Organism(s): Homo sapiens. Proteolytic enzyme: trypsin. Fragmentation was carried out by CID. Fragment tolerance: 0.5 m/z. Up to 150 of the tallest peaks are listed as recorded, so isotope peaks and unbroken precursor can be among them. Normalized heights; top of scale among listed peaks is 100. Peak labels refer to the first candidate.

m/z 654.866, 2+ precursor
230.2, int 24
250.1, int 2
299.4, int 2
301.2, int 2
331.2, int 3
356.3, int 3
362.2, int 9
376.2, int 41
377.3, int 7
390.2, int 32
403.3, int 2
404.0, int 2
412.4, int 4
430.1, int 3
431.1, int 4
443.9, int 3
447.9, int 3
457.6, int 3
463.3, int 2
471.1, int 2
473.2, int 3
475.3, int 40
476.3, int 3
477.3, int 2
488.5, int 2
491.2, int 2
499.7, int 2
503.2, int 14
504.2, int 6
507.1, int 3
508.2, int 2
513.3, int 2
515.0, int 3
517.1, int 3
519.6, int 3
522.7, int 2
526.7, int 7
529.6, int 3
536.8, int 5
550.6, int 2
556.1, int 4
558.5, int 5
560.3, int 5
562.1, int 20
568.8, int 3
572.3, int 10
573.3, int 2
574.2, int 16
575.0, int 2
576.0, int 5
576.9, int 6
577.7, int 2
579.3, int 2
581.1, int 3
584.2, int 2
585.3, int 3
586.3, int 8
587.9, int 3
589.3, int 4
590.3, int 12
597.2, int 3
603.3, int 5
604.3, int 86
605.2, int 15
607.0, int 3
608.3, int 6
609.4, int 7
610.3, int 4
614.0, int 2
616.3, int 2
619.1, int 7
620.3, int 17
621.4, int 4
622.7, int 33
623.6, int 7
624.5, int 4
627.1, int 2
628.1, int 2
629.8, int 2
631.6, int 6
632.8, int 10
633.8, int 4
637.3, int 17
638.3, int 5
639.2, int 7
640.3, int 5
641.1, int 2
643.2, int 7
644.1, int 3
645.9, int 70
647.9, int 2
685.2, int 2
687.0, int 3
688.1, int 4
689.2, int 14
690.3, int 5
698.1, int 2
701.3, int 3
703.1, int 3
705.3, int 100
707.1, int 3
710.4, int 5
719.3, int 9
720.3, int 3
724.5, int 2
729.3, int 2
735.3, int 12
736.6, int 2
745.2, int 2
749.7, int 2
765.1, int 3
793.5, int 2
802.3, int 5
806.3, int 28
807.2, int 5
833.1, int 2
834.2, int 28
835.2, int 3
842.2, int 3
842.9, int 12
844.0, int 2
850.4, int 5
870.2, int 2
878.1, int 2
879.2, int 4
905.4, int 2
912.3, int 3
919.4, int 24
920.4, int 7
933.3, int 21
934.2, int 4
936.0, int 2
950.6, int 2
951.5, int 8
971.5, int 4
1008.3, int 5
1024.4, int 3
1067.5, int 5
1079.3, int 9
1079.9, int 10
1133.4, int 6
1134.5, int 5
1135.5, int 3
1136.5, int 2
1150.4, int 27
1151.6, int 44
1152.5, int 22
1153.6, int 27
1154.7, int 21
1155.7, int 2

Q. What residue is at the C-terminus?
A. K, that is, lysine.

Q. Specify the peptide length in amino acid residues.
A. 7 residues in total.

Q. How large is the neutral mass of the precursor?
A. That works out to 1307.717 Da: (m/z − 1.00728) × 2.

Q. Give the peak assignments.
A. 705.3 [b4] | 604.3 [y3] | 645.9 [parent-18^2] | 376.2 [y1] | 475.3 [y2] | 390.2 [b1] | 806.3 [y5] | 834.2 [b5] | 919.4 [y6] | 933.3 [b6] | 562.1 [a3] | 605.2 [y3 M+1] | 503.2 [b2] | 590.3 [b3] | 572.3 [b3-18] | 719.3 [y4] | 362.2 [a1] | 377.3 [y1 M+1] | 920.4 [y6 M+1] | 504.2 [b2 M+1] | 807.2 [y5 M+1] | 934.2 [b6 M+1] | 476.3 [y2 M+1] | 720.3 [y4 M+1] | 835.2 [b5 M+1] | 573.3 [b3-18 M+1]

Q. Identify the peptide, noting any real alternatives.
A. [TMT6plex]-C[Carbamidomethyl]LSDEVK[TMT6plex]
Assignment confidence: firm, 99%

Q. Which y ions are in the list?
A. y1, y2, y3, y4, y5 and y6.